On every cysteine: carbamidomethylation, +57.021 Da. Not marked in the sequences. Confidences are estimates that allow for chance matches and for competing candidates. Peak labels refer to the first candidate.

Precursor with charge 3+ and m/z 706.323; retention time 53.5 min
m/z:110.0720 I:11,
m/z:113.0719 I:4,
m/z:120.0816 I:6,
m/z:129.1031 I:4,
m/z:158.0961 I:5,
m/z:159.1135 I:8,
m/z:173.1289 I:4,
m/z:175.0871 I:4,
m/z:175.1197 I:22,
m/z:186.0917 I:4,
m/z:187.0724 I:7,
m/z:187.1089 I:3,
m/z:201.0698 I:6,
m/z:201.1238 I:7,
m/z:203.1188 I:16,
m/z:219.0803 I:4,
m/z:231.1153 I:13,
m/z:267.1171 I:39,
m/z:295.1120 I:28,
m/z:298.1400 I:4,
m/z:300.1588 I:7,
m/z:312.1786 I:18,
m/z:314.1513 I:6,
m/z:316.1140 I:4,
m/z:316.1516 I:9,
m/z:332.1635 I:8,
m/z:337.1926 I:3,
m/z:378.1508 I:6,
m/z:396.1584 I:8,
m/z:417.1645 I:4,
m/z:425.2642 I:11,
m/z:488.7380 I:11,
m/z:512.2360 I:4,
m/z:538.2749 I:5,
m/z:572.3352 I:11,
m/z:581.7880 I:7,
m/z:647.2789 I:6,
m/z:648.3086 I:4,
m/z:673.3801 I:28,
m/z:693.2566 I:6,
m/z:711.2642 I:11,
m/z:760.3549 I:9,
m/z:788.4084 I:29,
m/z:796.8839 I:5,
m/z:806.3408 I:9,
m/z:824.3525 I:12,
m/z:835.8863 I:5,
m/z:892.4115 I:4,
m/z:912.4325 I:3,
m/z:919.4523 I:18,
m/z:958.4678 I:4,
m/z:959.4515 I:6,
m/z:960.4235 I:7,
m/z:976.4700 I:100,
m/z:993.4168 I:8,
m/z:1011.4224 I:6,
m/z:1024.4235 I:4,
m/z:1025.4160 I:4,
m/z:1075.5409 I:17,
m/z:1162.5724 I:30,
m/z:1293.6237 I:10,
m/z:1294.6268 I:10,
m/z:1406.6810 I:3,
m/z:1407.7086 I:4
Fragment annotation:
m/z 175.1197: y1 +R
m/z 312.1786: y2 +H
m/z 425.2642: y3 +I
m/z 572.3352: y4 +F
m/z 673.3801: y5 +T
m/z 337.1926: y5++
m/z 788.4084: y6 +D
m/z 919.4523: y7 +M
m/z 976.4700: y8 +G
m/z 488.7380: y8++
m/z 1075.5409: y9 +V
m/z 538.2749: y9++
m/z 1162.5724: y10 +S
m/z 581.7880: y10++
m/z 1293.6237: y11 +M
m/z 1406.6810: y12 +L
m/z 796.8839: y14++ +GE
m/z 295.1120: b2 +M[+15.9949]F
m/z 396.1584: b3 +T
m/z 711.2642: b6 +EGE
m/z 824.3525: b7 +L
m/z 958.4678: y8-H2O
m/z 959.4515: y8-NH3
m/z 231.1153: b2-CH4SO
m/z 332.1635: b3-CH4SO
m/z 378.1508: b3-H2O
m/z 693.2566: b6-H2O
m/z 760.3549: b7-CH4SO
m/z 806.3408: b7-H2O
m/z 1024.4235: b9-H2O
m/z 267.1171: a2
m/z 159.1135: internal SV-CO
m/z 187.0724: internal EG
m/z 187.1089: internal SV
m/z 201.0698: internal MS-H2O
m/z 219.0803: internal MS
m/z 300.1588: internal GEL
m/z 316.1140: internal EGE
m/z 417.1645: internal TEGE
m/z 110.0720: H immonium
m/z 120.0816: F immonium
m/z 1294.6268: y11 iso1
First choice: M[+15.9949]FTEGELMSVGMDTFIHR
Confidence: firm
Elemental formula: C91H141N23O29S3
Monoisotopic mass: 2115.9428 Da
Bond coverage: 15 of 17
Species: Homo sapiens

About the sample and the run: Derived from Homo sapiens. Acquired with HCD fragmentation.